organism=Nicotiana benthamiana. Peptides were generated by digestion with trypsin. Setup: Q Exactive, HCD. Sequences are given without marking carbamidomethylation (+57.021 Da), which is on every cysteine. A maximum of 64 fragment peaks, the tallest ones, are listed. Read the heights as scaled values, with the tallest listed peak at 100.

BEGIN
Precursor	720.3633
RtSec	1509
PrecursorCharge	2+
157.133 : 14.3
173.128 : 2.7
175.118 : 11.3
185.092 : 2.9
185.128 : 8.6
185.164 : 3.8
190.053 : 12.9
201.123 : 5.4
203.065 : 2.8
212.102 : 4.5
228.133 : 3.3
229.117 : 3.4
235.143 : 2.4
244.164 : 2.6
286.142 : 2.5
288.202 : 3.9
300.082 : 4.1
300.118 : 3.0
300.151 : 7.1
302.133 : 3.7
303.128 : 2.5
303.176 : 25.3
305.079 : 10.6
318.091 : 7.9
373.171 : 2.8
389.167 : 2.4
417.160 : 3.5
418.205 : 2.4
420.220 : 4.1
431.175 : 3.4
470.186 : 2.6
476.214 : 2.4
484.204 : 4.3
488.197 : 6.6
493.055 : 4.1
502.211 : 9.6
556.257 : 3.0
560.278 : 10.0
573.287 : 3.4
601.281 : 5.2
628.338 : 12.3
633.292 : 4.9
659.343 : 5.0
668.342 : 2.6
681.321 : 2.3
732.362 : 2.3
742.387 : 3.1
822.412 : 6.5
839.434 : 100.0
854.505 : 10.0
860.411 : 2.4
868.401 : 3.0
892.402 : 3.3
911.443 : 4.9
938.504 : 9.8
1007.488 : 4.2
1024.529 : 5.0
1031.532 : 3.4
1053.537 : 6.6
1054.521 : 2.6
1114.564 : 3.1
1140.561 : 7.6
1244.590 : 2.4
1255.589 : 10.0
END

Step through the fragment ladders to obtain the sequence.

Precursor m/z = 720.3633, charge = 2+, neutral mass = 1438.712 Da.

The y series is read from the C-terminus and starts from water plus a proton (19.018):
y1 175.118: +156.100 = R
y2 303.176: +128.058 = Q
y3 418.205: +115.029 = D
y5 628.338: +210.133 = possibly L/I + P (order not shown)
y6 742.387: +114.049 = N
y7 839.434: +97.047 = P
y8 938.504: +99.070 = V
y9 1053.537: +115.033 = D
y10 1140.561: +87.024 = S
y11 1255.589: +115.028 = D
The last y ion falls 184.13 short of MH+, which corresponds to possibly A + L/I (order not shown)

b series, reading in from the N-terminus, initial value a proton (1.007):
b2 185.128: +184.121 = possibly A + L/I (order not shown)
b3 300.151: +115.023 = D
b5 502.211: +202.060 = possibly A + M, or D + S (order not shown)
b6 601.281: +99.070 = V

These singly charged ions give only part of the sequence: <gap 184.121>DSDVPN<gap 210.133>DQR.

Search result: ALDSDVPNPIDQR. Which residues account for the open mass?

184.121 Da is AL, whose residues add up to 184.121.
210.133 Da is PI, whose residues add up to 210.137.
Total: 1438.705 Da calculated, 1438.712 Da from the precursor.

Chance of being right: 0.99
Fragment matches:
175.118 → y(1)
303.176 → y(2)
418.205 → y(3)
628.338 → y(5)
742.387 → y(6)
839.434 → y(7)
420.220 → y(7)++
938.504 → y(8)
1053.537 → y(9)
1140.561 → y(10)
1255.589 → y(11)
185.128 → b(2)
300.151 → b(3)
502.211 → b(5)
601.281 → b(6)
822.412 → y(7)-NH3
484.204 → b(5)-H2O
892.402 → b(9)-NH3
157.133 → a(2)
573.287 → a(6)
201.123 → int. LD-CO
203.065 → int. DS
212.102 → int. PN
229.117 → int. LD
300.082 → int. DSD-H2O
302.133 → int. SDV
318.091 → int. DSD
417.160 → int. DSDV
431.175 → int. LDSD